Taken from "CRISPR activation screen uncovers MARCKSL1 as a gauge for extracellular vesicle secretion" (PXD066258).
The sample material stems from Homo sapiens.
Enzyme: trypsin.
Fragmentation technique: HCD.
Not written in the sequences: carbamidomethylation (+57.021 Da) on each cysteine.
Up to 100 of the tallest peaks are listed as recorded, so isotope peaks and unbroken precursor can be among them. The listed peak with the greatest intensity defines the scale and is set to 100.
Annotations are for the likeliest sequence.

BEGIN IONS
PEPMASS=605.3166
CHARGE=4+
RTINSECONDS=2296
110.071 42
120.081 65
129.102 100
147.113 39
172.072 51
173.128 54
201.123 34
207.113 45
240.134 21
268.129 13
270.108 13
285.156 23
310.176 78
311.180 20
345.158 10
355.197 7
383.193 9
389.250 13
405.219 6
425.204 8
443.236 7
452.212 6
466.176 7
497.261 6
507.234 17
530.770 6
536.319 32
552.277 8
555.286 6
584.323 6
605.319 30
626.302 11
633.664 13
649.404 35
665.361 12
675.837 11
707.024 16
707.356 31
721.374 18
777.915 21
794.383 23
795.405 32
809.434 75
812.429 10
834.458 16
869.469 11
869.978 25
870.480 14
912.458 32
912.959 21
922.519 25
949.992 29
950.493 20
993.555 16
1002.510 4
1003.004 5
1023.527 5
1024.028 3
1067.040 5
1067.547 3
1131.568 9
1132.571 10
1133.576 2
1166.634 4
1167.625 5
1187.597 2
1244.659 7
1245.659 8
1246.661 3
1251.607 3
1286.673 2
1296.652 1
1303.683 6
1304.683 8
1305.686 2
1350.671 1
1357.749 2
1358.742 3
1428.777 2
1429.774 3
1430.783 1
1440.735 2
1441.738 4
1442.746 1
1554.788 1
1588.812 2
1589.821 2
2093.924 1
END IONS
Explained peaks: 110.071: immonium H, 120.081: immonium F, 173.128: a2, 201.123: b2, 443.236: y4-CH4SO, 497.261: y9++, 507.234: y4, 552.277: b5, 555.286: y19++++, 605.319: parent++++, 626.302: y11++, 665.361: b6, 675.837: y12++, 707.024: y18+++, 707.356: y6, 794.383: y7, 795.405: y14-NH3++, 812.429: b7, 1187.597: y11-CH4SO, 1251.607: y11, 1286.673: y12-CH4SO, 1350.671: y12, 1588.812: y14-H2O, 1589.821: y14-H2O iso1
Rank 1: SLVHDLFQKVEEAKSSLAM(+15.99)NR
Match confidence: 99%
PTMs: oxidation on M19
Elemental formula: C104H172N30O34S
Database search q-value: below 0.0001
From protein: Structural maintenance of chromosomes protein 4 (SMC4, Q9NTJ3)
Stretches of unproven order: S1-L2, H4-D5, Q8-K9, A13-K14, S16-L17, A18-R21